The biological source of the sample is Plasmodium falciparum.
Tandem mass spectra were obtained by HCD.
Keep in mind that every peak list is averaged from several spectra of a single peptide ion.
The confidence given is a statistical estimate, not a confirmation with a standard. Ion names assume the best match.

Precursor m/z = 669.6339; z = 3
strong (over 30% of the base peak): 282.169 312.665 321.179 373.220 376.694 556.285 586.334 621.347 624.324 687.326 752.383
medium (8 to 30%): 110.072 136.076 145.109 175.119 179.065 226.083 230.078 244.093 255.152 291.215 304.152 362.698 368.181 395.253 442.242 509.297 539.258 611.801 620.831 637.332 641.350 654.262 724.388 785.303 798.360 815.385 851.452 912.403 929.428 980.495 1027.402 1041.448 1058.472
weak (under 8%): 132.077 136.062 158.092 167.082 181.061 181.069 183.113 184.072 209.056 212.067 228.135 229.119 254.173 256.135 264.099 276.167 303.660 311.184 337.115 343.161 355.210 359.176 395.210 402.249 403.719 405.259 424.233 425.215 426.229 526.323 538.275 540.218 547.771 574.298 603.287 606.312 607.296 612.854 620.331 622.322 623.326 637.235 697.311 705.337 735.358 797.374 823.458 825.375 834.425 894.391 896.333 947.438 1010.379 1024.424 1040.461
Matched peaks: 175.119 is y1, 276.167 is y2, 373.220 is y3, 540.218 is y4, 654.262 is y5, 785.303 is y6, 1027.402 is y8, 282.169 is b1, 395.253 is b2, 509.297 is b3, 255.152 is b3^2, 624.324 is b4, 312.665 is b4^2, 752.383 is b5, 376.694 is b5^2, 851.452 is b6, 426.229 is b6^2, 980.495 is b7, 547.771 is b8^2, 611.801 is b9^2, 158.092 is y1-17, 355.210 is y3-18, 442.242 is y4-98, 556.285 is y5-98, 637.235 is y5-17, 687.326 is y6-98, 815.385 is y7-98, 896.333 is y7-17, 929.428 is y8-98, 1010.379 is y8-17, 1058.472 is y9-98, 606.312 is b4-18, 607.296 is b4-17, 303.660 is b4-18^2, 304.152 is b4-17^2, 735.358 is b5-17, 368.181 is b5-17^2, 834.425 is b6-17, 539.258 is b8-17^2, 603.287 is b9-17^2, 254.173 is a1, 724.388 is a5, 823.458 is a6, 228.135 is int IN, 229.119 is int VE, 230.078 is int ND, 244.093 is int DQ, 343.161 is int IND, 110.072 is imm. H, 145.109 is intact tag
Peptide call: (itraq4)-HINDQVENQMNS(ph)PTR
P(correct): 98%
Modifications: an iTRAQ 4-plex tag on the N-terminus and phosphorylation on S12
Molecular formula: C75[13C]3H128N26[15N]O31PS
Monoisotopic mass: 2005.8799 Da
Residues whose order the peaks leave open: none